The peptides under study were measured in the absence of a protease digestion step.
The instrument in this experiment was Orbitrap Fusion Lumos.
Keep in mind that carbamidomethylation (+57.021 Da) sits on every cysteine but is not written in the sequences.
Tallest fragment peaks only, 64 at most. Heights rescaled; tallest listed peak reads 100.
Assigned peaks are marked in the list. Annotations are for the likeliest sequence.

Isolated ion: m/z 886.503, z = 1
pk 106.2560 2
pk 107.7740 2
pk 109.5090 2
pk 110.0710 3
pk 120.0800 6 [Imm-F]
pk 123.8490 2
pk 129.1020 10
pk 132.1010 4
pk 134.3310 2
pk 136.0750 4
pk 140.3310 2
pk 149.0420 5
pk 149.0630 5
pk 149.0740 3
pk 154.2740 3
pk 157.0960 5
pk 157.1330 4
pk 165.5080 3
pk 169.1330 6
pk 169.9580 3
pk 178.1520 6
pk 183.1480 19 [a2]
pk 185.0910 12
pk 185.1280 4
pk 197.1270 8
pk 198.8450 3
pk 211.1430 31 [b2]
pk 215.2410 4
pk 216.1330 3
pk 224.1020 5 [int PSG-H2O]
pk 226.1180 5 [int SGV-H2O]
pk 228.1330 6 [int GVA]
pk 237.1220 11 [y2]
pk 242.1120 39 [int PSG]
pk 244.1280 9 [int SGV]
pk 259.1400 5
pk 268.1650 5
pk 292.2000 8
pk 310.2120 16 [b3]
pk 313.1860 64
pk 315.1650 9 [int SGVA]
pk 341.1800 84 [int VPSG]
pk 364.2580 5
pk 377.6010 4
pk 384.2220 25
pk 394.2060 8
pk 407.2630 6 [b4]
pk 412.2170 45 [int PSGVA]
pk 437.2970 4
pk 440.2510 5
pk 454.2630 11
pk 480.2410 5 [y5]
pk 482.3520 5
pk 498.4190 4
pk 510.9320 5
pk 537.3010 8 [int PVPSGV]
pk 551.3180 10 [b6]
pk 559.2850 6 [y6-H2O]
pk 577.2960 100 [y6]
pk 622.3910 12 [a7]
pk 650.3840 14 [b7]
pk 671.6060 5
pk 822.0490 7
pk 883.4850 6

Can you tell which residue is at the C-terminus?
Residue: phenylalanine (F).

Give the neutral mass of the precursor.
Using (m/z − 1.00728) × 1, the mass is 885.496 Da.

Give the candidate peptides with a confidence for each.
LPVPSGVAF
Probability: 99%

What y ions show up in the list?
y2, y5 and y6.